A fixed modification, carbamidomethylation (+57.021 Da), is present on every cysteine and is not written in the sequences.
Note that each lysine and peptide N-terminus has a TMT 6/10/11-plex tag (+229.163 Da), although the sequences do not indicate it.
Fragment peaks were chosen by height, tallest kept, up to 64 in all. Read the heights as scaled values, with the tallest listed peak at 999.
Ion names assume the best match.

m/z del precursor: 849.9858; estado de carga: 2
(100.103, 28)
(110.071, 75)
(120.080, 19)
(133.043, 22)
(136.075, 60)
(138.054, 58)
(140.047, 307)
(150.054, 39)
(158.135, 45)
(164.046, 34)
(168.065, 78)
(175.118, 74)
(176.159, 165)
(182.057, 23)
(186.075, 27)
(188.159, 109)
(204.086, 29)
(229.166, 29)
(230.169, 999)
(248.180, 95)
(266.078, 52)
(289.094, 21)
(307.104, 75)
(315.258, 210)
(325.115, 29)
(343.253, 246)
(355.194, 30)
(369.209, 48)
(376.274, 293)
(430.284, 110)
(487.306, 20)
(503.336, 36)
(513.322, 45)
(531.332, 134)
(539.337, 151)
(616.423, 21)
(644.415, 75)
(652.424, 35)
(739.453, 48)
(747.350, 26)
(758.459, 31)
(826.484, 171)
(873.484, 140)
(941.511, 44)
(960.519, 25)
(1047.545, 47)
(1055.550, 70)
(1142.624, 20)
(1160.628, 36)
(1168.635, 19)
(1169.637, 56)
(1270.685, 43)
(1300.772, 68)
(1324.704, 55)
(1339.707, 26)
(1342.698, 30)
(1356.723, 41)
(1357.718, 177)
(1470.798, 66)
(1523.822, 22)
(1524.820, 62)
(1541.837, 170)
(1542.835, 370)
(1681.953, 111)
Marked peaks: 376.274: y1, 539.337: y2, 652.424: y3, 739.453: y4, 826.484: y5, 941.511: y6, 1055.550: y7, 1168.635: y8, 1356.723: y10, 343.253: b1, 430.284: b2, 531.332: b3, 644.415: b4, 758.459: b5, 873.484: b6, 960.519: b7, 1047.545: b8, 1160.628: b9, 513.322: b3-H2O, 1142.624: b9-H2O, 315.258: a1, 503.336: a3, 616.423: a4, 136.075: imm Y, 230.169: whole tag
Match: ISTINDSSLYK (99%)
Formula: C70[13C]8H129N15[15N]2O24 | Precursor mass error: -2.1 ppm | Bond coverage: 10 of 10 | Taxon: Nematostella vectensis | Observed mass: 1697.957 Da

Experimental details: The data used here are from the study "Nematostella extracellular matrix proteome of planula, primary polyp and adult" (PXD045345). This sample is of Nematostella vectensis origin. Recorded for this sample: material: decellularized mesoglea (extracellular matrix). The digest was prepared with trypsin. MS/MS acquired on Q Exactive.